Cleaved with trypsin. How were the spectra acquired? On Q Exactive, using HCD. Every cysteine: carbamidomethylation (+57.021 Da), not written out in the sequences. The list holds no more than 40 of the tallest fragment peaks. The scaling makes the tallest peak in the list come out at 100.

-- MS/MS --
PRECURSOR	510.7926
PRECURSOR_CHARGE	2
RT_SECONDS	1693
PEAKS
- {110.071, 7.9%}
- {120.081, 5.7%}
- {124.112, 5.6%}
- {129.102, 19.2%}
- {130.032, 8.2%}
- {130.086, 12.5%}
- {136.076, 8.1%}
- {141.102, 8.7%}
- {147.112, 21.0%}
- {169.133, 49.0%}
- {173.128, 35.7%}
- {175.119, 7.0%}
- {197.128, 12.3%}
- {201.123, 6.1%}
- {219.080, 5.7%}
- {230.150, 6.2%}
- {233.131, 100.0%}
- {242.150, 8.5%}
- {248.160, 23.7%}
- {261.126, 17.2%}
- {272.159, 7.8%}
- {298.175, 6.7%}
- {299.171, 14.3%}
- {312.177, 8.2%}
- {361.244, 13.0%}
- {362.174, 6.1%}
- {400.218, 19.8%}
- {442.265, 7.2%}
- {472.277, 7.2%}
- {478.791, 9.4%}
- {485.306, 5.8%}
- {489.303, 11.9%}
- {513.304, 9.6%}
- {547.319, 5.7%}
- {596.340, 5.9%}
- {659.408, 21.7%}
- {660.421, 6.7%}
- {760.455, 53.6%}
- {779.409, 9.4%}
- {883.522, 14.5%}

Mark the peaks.
147.112 (y1), 248.160 (y2), 361.244 (y3), 489.303 (y4), 659.408 (y6), 760.455 (y7), 261.126 (b2), 362.174 (b3), 129.102 (y1-H2O), 130.086 (y1-NH3), 230.150 (y2-H2O), 472.277 (y4-NH3), 197.128 (b2-CH4SO), 298.175 (b3-CH4SO), 596.340 (b6-CH4SO), 233.131 (a2), 478.791 (parent-CH4SO²⁺), 242.150 (internal IQ), 272.159 (internal ITG), 299.171 (internal GIQ), 400.218 (internal TGIQ)

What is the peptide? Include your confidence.
M[+15.9949]ITGIQITK (0.99)

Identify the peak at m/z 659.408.
m/z 659.408 is assigned as y6, that is, the last 6 residues (GIQITK), charge 1+.

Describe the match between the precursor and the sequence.
m/z (calc) = 510.7915; error = +2.1 ppm.

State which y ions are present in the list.
y1, y2, y3, y4, y6 and y7.

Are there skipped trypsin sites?
No missed cleavages.